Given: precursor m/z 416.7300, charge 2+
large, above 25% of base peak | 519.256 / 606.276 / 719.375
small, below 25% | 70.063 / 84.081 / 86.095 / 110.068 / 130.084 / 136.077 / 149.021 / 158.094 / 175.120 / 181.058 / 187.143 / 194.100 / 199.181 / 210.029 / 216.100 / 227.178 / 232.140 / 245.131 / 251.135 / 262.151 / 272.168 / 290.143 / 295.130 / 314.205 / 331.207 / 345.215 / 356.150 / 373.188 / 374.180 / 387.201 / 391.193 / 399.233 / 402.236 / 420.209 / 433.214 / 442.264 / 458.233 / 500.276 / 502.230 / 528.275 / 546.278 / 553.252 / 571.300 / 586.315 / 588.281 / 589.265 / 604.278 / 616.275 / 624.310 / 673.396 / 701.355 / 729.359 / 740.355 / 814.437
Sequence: LLSQESR - very high, 99%
Calculated monoisotopic mass: 831.4450 Da
Matched intensity: 73%
Backbone bonds with an ion: 6 of 6
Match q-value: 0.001
Organism: Homo sapiens
Observed mass: 831.445 Da
Peak annotations: imm L/I (86.095), y1-NH3 (158.094), y1 (175.120), a2 (199.181), internal-SQ (216.100), b2 (227.178), y2 (262.151), y5-NH3++ (295.130), b3 (314.205), y3-H2O (373.188), y3 (391.193), b4 (442.264), y4-NH3 (502.230), y4 (519.256), b5 (571.300), y5-H2O (588.281), y5-NH3 (589.265), y5 (606.276), y6-H2O (701.355), y6 (719.375)

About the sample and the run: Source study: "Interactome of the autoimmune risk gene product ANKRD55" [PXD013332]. Taxon: Homo sapiens. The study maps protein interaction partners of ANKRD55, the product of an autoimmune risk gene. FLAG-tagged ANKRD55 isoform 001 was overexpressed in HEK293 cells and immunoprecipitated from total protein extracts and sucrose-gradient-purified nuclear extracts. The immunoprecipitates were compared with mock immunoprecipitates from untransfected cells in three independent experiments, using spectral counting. Conditions of this sample: strain: HEK293; material: cells; genotype: overexpression of FLAG-ANKRD55 isoform 001; extract: total protein extract, FLAG immunoprecipitate; method: nanoLC-MS/MS, LTQ Orbitrap XL, DDA CID. Cleaved with trypsin. The technique used to fragment the peptides was CID.